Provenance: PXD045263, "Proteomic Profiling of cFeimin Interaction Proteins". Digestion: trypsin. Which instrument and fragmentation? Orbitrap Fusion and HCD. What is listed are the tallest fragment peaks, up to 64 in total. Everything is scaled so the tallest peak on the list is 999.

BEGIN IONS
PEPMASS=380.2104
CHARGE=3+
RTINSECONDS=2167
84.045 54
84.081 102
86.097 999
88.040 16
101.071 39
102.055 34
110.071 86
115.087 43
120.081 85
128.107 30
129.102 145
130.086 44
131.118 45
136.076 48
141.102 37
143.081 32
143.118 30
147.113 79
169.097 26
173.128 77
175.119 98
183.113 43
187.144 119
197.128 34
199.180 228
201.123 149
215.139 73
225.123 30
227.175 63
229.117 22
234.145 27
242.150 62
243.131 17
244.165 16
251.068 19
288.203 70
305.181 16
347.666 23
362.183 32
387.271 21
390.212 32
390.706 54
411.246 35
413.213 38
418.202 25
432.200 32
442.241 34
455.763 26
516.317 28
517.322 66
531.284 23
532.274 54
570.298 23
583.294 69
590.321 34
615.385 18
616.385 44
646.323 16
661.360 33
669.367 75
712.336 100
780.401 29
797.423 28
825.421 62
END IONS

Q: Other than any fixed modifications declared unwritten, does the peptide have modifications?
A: None.

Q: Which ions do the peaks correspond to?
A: {"y1 +R": 175.12, "y3 +HV": 411.25, "y5 +GD": 583.29, "y6 +E": 712.34, "y7 +L": 825.42, "y7^2+": 413.21, "b2 +VT": 201.12, "y6-H2O^2+": 347.67, "b2-H2O": 183.11, "a2": 173.13, "internal TL-CO": 187.14, "internal TL-H2O": 197.13, "internal LL-CO": 199.18, "internal TL": 215.14, "internal LL": 227.18, "immonium E-H2O": 84.05, "immonium L/I": 86.10, "immonium D": 88.04, "immonium E": 102.06, "immonium H": 110.07}

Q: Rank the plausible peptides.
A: VTLLEGDHVR (firm)

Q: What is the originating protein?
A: Cold shock domain-containing protein E1 (CSDE1, O75534), residues 308 to 317.